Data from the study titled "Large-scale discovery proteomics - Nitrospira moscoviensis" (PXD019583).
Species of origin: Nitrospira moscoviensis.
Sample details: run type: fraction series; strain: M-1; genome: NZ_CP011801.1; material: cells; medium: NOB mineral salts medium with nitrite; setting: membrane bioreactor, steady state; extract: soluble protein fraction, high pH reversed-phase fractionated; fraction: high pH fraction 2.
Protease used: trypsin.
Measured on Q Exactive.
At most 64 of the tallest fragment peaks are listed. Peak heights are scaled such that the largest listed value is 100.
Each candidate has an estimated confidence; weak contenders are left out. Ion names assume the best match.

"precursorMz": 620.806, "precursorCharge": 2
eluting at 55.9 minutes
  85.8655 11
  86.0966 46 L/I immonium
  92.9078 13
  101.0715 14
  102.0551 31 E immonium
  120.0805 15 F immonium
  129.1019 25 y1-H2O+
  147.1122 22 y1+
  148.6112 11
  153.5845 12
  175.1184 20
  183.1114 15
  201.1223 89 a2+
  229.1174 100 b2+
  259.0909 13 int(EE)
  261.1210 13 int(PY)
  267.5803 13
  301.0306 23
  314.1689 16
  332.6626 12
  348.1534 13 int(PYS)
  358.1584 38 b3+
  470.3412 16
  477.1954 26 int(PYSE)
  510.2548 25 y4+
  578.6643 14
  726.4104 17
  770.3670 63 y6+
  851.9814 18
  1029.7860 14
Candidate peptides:
* VEELPYSEFK: confident
PTMs: none
Calculated mass: 1239.6023 Da
Cleavages seen: 5 of 9
Protein match: ATP-dependent zinc metalloprotease FtsH (ftsH, A0A0K2GHB2)
Observed mass: 1239.597 Da